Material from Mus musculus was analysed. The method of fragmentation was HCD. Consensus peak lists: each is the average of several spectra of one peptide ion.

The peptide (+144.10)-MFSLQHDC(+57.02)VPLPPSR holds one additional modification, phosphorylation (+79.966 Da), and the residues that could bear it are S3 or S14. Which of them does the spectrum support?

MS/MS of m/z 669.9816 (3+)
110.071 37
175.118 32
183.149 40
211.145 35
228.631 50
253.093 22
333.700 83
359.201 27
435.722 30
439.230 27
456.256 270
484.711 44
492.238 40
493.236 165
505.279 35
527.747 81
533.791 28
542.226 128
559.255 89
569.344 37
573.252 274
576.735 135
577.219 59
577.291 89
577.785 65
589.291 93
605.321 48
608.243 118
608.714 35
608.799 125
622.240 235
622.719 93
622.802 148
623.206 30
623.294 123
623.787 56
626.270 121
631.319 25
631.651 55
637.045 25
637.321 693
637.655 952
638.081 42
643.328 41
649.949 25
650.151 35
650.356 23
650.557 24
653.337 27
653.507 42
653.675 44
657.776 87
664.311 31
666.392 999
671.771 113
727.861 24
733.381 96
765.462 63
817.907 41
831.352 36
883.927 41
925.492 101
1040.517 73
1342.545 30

Site = S3; peptide = (+144.10)-MFS(+79.97)LQHDC(+57.02)VPLPPSR. Take y4 at 456.256, b8++ at 622.240 and y6 at 666.392: this evidence fits S3 and not S14.

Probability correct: 99%
Labelled peaks: 110.071 = imm H, 175.118 = y1, 183.149 = PL-CO internal, 211.145 = PL internal, 228.631 = y4++, 253.093 = HD internal, 333.700 = y6++, 359.201 = y3, 435.722 = b6-H3PO4++, 439.230 = y4-NH3, 456.256 = y4, 484.711 = b6++, 492.238 = b3-H3PO4, 493.236 = b7-H3PO4++, 542.226 = b7++, 569.344 = y5, 573.252 = b8-H3PO4++, 589.291 = y10++, 605.321 = b4-H3PO4, 622.240 = b8++, 637.321 = precursor-H3PO4+++, 637.655 = precursor-H3PO4+++ isotope, 664.311 = precursor-NH3+++, 666.392 = y6, 671.771 = b9++, 727.861 = b11-H3PO4++, 733.381 = b5-H3PO4, 765.462 = y7, 817.907 = y14-H3PO4++, 831.352 = b5, 925.492 = y8, 1040.517 = y9, 1342.545 = b9